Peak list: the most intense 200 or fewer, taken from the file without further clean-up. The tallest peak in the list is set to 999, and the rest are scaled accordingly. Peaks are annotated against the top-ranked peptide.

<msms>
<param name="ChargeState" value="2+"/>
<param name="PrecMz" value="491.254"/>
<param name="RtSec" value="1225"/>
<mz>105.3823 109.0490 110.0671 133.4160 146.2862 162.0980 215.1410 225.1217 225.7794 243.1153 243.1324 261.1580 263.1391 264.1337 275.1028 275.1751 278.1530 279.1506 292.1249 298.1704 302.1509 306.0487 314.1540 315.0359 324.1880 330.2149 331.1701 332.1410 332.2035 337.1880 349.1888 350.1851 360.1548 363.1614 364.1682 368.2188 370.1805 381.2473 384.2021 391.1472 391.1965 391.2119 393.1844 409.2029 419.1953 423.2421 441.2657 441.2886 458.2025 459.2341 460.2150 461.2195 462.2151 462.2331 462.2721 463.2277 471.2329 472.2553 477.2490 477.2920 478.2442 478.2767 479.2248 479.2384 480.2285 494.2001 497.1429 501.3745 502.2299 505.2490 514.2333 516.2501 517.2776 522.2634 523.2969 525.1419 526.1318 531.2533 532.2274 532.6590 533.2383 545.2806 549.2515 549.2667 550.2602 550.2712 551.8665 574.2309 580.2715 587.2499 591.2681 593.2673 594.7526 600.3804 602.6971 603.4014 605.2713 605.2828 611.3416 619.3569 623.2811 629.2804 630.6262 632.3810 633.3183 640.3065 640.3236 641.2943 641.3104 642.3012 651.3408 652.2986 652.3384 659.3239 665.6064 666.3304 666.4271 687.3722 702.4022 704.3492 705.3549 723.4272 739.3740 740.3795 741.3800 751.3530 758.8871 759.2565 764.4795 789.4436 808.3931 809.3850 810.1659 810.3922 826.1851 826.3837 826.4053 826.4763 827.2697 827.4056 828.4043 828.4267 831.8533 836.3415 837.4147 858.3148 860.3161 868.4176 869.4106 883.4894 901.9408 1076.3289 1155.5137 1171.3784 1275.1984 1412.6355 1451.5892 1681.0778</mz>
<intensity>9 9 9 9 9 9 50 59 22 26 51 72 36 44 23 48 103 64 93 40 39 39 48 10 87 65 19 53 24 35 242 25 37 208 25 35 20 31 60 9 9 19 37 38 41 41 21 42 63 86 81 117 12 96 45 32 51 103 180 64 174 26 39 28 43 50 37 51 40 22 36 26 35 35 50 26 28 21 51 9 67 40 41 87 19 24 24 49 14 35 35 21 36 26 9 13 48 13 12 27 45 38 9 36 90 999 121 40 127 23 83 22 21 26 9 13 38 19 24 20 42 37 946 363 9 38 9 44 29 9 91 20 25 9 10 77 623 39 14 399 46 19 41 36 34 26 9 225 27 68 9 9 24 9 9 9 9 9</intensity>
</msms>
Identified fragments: {"278.1530": "y2", "349.1888": "y3", "477.2490": "y4", "640.3065": "y5", "739.3740": "y6", "826.4053": "y7", "243.1324": "b2", "633.3183": "b5", "704.3492": "b6", "459.2341": "y4-H2O", "460.2150": "y4-NH3", "623.2811": "y5-NH3", "808.3931": "y7-H2O", "809.3850": "y7-NH3", "225.1217": "b2-H2O", "324.1880": "b3-H2O", "263.1391": "int(VY)", "264.1337": "int(YQ-CO)", "292.1249": "int(YQ)", "363.1614": "int(YQA)", "391.1965": "int(VYQ)", "462.2331": "int(VYQA)", "494.2001": "int(YQAM)", "364.1682": "int(YQA) M+1", "641.3104": "y5 M+1", "740.3795": "y6 M+1", "741.3800": "y6 M+2", "810.3922": "y7-NH3 M+1", "827.4056": "y7 M+1", "828.4043": "y7 M+2"}
Proposed peptide: [Acetyl]-LSVYQAMK (85%); none of these (15%)
Modifications: acetylation on the N-terminus
Molecular formula: C44H72N10O13S
Calculated monoisotopic mass: 980.5001 Da
Intensity explained: 53%
Taxon: Homo sapiens

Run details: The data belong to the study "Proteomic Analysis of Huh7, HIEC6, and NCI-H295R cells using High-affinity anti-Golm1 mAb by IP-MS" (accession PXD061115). The sample was taken from Homo sapiens. The sample: strain: HIEC-6; treatment: control IgG pull-down; extract: immunoprecipitation. The digesting enzyme was trypsin. Acquired on Bruker Daltonics timsTOF series.